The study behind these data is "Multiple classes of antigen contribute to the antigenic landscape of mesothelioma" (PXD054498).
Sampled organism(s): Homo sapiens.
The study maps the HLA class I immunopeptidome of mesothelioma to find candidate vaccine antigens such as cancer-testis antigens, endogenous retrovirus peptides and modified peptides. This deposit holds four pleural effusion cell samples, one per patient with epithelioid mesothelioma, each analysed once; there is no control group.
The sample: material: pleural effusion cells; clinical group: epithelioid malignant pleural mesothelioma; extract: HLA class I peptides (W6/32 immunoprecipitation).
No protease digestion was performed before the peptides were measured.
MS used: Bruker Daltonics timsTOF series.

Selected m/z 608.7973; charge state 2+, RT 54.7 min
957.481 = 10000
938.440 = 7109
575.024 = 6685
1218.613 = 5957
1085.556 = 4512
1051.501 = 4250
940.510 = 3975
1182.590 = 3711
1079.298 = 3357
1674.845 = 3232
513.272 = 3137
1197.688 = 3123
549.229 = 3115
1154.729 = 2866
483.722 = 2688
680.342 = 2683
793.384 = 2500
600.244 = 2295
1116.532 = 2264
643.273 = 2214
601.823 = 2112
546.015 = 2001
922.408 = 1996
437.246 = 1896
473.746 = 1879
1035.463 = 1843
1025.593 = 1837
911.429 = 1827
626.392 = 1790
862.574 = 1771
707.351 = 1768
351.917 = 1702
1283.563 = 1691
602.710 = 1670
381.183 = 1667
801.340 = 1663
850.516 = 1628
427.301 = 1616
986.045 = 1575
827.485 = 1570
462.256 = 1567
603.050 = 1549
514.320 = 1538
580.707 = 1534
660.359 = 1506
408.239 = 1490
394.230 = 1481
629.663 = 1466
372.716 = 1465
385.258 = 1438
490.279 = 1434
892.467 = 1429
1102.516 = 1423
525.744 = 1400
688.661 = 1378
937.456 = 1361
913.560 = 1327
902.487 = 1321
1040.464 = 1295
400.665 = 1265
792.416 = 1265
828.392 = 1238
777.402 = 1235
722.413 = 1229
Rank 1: MQPRMFFLF (99%)
Modified residues: none | Theoretical neutral mass: 1215.5933 Da | Share of listed intensity explained: 23% | Bonds covered: 5 of 8 | Protein: FYVE, RhoGEF and PH domain-containing protein 6 (FGD6, Q6ZV73) | Protein positions: 1104-1112 | Organism: Homo sapiens
Fragment ions:
957.48 → y7
1085.56 → y8
513.27 → b4
938.44 → b7
1051.50 → b8
940.51 → y7-NH3
792.42 → int PRMFFL